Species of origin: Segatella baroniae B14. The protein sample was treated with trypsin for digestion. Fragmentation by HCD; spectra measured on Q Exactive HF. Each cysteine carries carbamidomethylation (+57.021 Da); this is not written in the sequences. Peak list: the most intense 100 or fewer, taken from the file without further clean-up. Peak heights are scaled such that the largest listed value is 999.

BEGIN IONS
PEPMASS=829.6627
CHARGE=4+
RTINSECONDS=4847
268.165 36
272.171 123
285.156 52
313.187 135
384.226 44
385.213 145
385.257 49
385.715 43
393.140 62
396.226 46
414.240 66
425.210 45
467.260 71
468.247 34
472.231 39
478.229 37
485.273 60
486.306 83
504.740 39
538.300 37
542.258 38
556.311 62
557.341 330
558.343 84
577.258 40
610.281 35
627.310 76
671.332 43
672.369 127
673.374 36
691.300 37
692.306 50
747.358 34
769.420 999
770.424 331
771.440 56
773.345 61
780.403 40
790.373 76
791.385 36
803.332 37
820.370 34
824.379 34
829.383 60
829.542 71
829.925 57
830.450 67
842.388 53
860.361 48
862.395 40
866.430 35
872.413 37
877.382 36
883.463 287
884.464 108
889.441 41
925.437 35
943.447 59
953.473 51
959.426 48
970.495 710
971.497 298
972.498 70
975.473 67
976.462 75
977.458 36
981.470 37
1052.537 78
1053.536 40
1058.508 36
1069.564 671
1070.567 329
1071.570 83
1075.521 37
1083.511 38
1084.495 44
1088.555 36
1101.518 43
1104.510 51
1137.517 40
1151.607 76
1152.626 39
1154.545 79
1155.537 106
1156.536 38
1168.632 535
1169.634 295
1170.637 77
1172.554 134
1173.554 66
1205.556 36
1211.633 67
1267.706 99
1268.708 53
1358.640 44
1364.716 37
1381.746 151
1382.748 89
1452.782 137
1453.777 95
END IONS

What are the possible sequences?
AQLTAADGNTTGAWYDNIANVVVSNPDATLPR 99%

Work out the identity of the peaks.
y2 at 272.17, internal ANV at 285.16, b3 at 313.19, internal ANVV at 384.23, y7++ at 385.21, y3 at 385.26, y7++ isotope at 385.72, internal YDN at 393.14, b4-H2O at 396.23, b5-H2O at 467.26, b5-NH3 at 468.25, b5 at 485.27, y4 at 486.31, b6-H2O at 538.30, b6 at 556.31, y5 at 557.34, y5 isotope at 558.34, b7 at 671.33, y6 at 672.37, y6 isotope at 673.37, y7 at 769.42, y7 isotope at 770.42, y8-NH3 at 866.43, y8 at 883.46, y8 isotope at 884.46, b10-H2O at 925.44, b10 at 943.45, y9-NH3 at 953.47, y9 at 970.50, y9 isotope at 971.50, y9 2nd isotope at 972.50, y10-NH3 at 1052.54, y10-NH3 isotope at 1053.54, y10 at 1069.56, y10 isotope at 1070.57, y10 2nd isotope at 1071.57, b12-H2O at 1083.51, b12-NH3 at 1084.50, b12 at 1101.52, y11-NH3 at 1151.61, b13-H2O at 1154.55, b13-NH3 at 1155.54, b13-NH3 isotope at 1156.54, y11 at 1168.63, y11 isotope at 1169.63, y11 2nd isotope at 1170.64, b13 at 1172.55, b13 isotope at 1173.55, y12 at 1267.71, y12 isotope at 1268.71, b14 at 1358.64, y13-NH3 at 1364.72, y13 at 1381.75, y13 isotope at 1382.75, y14 at 1452.78, y14 isotope at 1453.78